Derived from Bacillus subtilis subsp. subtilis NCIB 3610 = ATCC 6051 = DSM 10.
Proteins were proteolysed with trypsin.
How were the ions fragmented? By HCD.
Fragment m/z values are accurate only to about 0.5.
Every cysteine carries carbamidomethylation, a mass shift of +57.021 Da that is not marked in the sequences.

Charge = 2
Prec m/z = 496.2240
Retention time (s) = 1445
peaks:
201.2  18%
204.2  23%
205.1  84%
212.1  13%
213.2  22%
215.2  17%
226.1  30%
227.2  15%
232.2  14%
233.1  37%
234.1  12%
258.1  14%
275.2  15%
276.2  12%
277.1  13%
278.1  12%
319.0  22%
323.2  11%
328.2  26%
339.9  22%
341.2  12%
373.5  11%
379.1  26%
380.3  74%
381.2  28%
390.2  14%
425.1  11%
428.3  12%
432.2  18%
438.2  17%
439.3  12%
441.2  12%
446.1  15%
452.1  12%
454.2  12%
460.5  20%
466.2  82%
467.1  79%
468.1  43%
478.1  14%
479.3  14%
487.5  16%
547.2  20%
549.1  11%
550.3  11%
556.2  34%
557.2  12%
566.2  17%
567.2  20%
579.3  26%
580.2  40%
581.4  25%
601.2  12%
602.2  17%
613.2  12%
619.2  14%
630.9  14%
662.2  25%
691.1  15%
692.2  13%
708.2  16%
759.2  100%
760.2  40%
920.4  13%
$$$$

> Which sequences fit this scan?
TMPDDLDGK
Chance of being right: 99%

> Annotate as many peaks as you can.
| m/z | ion |
|---|---|
| 204.2 | y_2 |
| 205.1 | a_2 |
| 215.2 | b_2-H2O |
| 233.1 | b_2 |
| 319.0 | y_3 |
| 380.3 | y_7²⁺ |
| 432.2 | y_4 |
| 547.2 | y_5 |
| 662.2 | y_6 |
| 759.2 | y_7 |
| 760.2 | y_7+i |

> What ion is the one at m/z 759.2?
m/z: 759.2 | Ion: y_7 | Description: the last 7 residues (PDDLDGK), charge 1+

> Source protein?
Bifunctional riboflavin kinase/FMN adenylyltransferase (ribC, P54575), residues 141 to 149.